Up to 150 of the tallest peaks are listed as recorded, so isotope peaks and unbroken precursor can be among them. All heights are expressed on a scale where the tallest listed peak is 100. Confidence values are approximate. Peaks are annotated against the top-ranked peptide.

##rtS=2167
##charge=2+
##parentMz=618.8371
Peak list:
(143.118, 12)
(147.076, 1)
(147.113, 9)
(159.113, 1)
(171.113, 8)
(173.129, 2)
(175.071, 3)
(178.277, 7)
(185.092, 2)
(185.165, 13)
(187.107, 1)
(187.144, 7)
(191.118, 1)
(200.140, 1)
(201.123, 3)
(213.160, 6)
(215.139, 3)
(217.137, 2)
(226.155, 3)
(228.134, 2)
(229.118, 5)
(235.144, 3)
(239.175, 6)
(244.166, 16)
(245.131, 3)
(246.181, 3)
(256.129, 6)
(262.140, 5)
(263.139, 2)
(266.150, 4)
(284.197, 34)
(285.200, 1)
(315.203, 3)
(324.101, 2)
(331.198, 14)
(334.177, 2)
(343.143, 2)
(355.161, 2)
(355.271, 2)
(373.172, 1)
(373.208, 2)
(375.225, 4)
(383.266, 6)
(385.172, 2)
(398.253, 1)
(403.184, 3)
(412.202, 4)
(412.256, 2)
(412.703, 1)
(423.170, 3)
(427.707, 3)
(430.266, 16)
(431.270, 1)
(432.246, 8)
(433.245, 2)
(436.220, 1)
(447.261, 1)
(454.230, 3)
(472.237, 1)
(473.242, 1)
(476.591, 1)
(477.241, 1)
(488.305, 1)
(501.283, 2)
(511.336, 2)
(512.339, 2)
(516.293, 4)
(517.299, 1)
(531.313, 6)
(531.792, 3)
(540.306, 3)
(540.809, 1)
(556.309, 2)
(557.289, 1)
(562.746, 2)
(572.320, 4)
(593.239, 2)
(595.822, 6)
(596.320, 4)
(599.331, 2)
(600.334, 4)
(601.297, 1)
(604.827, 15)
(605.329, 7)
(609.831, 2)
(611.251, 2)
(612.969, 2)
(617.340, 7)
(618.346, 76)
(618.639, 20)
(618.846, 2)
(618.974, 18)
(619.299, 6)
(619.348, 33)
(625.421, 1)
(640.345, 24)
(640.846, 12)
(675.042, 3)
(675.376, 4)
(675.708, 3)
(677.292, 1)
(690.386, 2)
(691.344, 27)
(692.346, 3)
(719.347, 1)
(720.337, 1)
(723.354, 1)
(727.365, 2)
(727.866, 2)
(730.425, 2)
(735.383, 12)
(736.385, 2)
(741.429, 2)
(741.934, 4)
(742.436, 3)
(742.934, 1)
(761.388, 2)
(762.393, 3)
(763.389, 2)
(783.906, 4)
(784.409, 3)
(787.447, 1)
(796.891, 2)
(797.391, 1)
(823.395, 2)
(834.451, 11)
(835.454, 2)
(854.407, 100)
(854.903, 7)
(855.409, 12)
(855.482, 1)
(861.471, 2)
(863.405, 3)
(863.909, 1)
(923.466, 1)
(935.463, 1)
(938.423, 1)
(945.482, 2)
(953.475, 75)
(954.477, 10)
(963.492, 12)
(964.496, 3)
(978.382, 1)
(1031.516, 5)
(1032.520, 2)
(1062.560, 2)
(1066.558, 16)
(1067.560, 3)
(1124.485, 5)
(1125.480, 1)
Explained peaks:
147.113 y1 +K
244.166 y2 +P
331.198 y3 +S
432.246 y4 +T
531.313 y5 +V
691.344 y6 +C[Carbamidomethyl]
854.407 y7 +Y
427.707 y7++
953.475 y8 +V
477.241 y8++
1066.558 y9 +I
171.113 b2 +GL
284.197 b3 +I
383.266 b4 +V
226.155 y2-H2O
935.463 y8-H2O
143.118 a2
355.271 a4
609.831 precursor-H2O++
173.129 int(VT-CO)
185.092 int(SP)
185.165 int(IV-CO)
201.123 int(VT)
213.160 int(IV)
235.144 int(VY-CO)
263.139 int(VY)
324.101 int(YC[Carbamidomethyl])
423.170 int(VYC[Carbamidomethyl])
285.200 b3 isotope
433.245 y4 isotope
692.346 y6 isotope
855.409 y7 isotope
954.477 y8 isotope
1067.560 y9 isotope
Shortlist: {"GLIVYC[Carbamidomethyl]VTSPK": "99%"}
Modified residues: carbamidomethylation on C6
Elemental formula: C56H93N13O16S
Precursor error: +1.0 ppm
Explained intensity: 44%
Bond coverage: 9 of 10
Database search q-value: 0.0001
Precursor neutral mass: 1235.660 Da

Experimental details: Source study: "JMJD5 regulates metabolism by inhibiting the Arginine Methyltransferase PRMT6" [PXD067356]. Species in the dataset: Homo sapiens and Mus musculus. Recorded for this sample: genotype: JMJD5 wild type. Protein digestion was performed with trypsin. Data were collected with HCD fragmentation on Orbitrap Fusion Lumos.